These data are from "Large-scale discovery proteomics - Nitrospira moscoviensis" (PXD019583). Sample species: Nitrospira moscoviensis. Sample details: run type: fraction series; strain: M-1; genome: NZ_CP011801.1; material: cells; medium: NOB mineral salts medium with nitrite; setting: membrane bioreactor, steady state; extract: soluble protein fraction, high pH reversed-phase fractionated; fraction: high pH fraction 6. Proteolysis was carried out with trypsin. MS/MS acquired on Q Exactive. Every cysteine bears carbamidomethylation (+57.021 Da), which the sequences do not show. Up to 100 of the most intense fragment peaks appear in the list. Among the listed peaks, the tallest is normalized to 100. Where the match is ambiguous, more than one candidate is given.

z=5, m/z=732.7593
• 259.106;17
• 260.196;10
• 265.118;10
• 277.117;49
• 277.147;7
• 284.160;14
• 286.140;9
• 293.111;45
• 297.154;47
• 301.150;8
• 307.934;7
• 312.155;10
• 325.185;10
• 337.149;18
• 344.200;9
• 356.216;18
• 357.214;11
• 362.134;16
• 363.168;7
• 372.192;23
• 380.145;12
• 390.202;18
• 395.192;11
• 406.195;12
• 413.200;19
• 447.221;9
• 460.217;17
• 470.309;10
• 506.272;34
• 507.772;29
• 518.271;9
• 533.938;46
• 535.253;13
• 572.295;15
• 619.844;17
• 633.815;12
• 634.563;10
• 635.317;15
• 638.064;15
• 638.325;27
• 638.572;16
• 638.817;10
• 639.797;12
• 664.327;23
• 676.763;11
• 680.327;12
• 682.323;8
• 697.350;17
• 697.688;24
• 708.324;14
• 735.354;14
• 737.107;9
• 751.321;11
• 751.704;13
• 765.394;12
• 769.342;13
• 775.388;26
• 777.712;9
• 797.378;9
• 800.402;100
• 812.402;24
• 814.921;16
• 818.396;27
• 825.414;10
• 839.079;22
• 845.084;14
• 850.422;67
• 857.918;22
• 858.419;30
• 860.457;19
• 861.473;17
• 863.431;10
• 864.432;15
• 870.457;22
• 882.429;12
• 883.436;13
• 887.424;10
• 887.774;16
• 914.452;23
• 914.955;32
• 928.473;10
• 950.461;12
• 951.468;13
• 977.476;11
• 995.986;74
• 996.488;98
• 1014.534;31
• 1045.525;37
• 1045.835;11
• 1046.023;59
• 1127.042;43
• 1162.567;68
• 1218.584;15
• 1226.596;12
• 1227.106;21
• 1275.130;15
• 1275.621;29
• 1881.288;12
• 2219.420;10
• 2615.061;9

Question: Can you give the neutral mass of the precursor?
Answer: From (m/z − 1.00728) × 5 we get 3658.760 Da.

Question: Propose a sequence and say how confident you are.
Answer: {"EFIYESLTQPQAYVYLDYRHEGPPKEYPAR": 0.99}

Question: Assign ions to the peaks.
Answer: b2-H2O (259.106), YE-CO internal (265.118), b2 (277.117), YE internal (293.111), PQA internal (297.154), YES-H2O internal (362.134), QAY internal (363.168), b3-H2O (372.192), YES internal (380.145), b3 (390.202), IYE internal (406.195), PQAY internal (460.217), y4 (506.272), y9^2 (507.772), y13^3 (533.938), b4-H2O (535.253), y10^2 (572.295), y5 (635.317), y16^3 (664.327), y17^3 (697.350), y17^3 iso1 (697.688), b6-H2O (751.321), y18^3 (751.704), b6 (769.342), y19^3 (775.388), y13^2 (800.402), y21^3 (850.422), y14^2 (857.918), y14^2 iso1 (858.419), y7 (860.457), b7 (882.429), b7 iso1 (883.436), y15^2 (914.452), y15^2 iso1 (914.955), y16^2 (995.986), y16^2 iso1 (996.488), y9 (1014.534), y17^2 (1045.525), y17^2 iso1 (1046.023), y18^2 (1127.042), y19^2 (1162.567), y20^2 (1226.596), y20^2 iso1 (1227.106), y21^2 (1275.130), y21^2 iso1 (1275.621)

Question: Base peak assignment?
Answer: m/z 800.402 is labelled y13^2, which refers to the last 13 residues (YRHEGPPKEYPAR), charge 2+.